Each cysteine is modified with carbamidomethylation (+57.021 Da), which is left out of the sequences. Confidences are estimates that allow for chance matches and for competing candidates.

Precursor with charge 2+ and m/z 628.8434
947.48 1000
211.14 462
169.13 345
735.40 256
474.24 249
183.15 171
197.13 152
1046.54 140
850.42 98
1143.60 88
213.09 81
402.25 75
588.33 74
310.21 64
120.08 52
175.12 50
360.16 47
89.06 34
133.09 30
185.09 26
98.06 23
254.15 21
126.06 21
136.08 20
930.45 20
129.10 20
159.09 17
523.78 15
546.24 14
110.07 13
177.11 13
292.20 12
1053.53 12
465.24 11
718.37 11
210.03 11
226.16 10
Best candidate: IPVPDFWGGLR 99%
Molecular formula: C61H89N15O14
Bonds covered: 8 of 10
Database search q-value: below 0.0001
Neutral mass: 1255.672 Da
Fragment annotation: {"y8": 947.48, "b2": 211.14, "PV-CO internal": 169.13, "y6": 735.40, "y8^2": 474.24, "a2": 183.15, "PV internal": 197.13, "y9": 1046.54, "y7": 850.42, "y10": 1143.60, "PD internal": 213.09, "y4": 402.25, "y5": 588.33, "b3": 310.21, "immonium F": 120.08, "y1": 175.12, "PDF internal": 360.16, "PD-CO internal": 185.09, "y8-NH3": 930.45, "immonium W": 159.09, "y9^2": 523.78, "PDFW internal": 546.24, "b3-H2O": 292.20, "y8-H2O^2": 465.24, "y6-NH3": 718.37}

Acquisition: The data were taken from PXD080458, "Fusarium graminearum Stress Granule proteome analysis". The sample is from Fusarium graminearum. Experimental condition: extract: stress granule-enriched fraction. The digest was prepared with trypsin. Mass spectrometer used: Q Exactive.